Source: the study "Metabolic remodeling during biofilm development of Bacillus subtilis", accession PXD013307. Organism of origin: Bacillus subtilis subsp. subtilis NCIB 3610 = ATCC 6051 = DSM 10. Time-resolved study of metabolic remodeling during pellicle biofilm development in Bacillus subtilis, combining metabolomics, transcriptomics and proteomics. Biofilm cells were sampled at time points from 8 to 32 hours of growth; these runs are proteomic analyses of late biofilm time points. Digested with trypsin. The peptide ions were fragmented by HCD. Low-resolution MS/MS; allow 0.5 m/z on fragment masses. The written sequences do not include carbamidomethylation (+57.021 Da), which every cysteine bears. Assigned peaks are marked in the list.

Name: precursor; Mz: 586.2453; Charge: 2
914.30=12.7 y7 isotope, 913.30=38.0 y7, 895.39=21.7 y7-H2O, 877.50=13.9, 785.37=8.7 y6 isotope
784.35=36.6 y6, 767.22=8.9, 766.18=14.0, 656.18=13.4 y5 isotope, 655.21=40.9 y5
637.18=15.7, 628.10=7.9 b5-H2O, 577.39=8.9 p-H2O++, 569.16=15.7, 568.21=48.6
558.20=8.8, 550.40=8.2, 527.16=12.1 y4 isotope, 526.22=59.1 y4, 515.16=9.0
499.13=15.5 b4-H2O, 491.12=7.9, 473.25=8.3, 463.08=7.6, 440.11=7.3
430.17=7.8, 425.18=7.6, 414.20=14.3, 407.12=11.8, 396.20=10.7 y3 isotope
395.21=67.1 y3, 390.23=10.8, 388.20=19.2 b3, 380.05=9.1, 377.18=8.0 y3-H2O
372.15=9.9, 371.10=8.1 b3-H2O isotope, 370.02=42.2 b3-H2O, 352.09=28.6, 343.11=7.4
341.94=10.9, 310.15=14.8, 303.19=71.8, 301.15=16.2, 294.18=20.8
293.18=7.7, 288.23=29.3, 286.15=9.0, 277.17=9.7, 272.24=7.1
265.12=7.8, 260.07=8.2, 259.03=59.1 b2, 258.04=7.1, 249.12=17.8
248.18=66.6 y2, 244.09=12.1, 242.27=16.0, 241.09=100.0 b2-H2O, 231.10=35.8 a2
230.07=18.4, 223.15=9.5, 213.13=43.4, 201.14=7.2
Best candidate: EEEEEMFTK (0.99)
Chemical formula: C49H74N10O21S
Calculated mass: 1170.4751 Da
Explained intensity: 53%
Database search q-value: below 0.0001
Protein match: Endoribonuclease YbeY (ybeY, P46347)
Neutral mass: 1170.476 Da
Residues the ladder does not order: T8-K9